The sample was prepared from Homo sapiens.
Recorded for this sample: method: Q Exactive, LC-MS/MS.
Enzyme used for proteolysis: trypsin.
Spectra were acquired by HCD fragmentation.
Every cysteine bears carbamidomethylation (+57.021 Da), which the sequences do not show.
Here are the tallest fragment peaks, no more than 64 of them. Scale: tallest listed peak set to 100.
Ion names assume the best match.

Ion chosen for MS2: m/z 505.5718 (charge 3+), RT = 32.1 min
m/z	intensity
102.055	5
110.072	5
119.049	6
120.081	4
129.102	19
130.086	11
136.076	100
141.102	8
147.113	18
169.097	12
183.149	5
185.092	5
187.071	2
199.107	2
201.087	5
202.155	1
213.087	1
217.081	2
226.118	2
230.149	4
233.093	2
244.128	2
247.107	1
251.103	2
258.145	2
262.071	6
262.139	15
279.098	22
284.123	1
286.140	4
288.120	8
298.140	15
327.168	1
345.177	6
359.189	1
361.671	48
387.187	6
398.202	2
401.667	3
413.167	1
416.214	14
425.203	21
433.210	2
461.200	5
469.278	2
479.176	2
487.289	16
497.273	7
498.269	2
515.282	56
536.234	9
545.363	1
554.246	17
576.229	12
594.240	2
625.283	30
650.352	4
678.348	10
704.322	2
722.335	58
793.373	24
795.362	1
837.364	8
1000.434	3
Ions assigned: 136.076 is Imm-Y; 722.335 is y6; 515.282 is b5; 361.671 is y6++; 625.283 is y5; 793.373 is b7; 279.098 is YD internal; 425.203 is y3; 129.102 is y1-H2O; 147.113 is y1; 554.246 is y4; 487.289 is a5; 298.140 is PAE internal; 262.139 is y2; 416.214 is b4; 169.097 is PA internal; 576.229 is PAEYD internal; 130.086 is y1-NH3; 678.348 is b6; 536.234 is y4-H2O; 141.102 is PA-CO internal; 288.120 is TDA internal; 837.364 is y7; 497.273 is b5-H2O; 345.177 is b3; 387.187 is TDAV internal; 461.200 is PAEY internal; 102.055 is Imm-E; 201.087 is AE internal; 185.092 is DP-CO internal; 650.352 is a6; 286.140 is DAV internal; 230.149 is b2; 1000.434 is y8; 258.145 is b5++; 187.071 is DA internal; 704.322 is y6-H2O; 217.081 is TD internal; 479.176 is AEYD internal; 244.128 is y2-H2O; 398.202 is b4-H2O; 251.103 is YD-CO internal; 413.167 is DPAE internal; 327.168 is b3-H2O; 284.123 is DPA internal; 202.155 is a2; 213.087 is DP internal
Candidate: KTDAVYDPAEYDK, firm, 99%
Molecular formula: C67H99N15O25 | Error: -0.1 ppm | Bonds covered: 11 of 12 | Order not shown by the fragments: K1-T2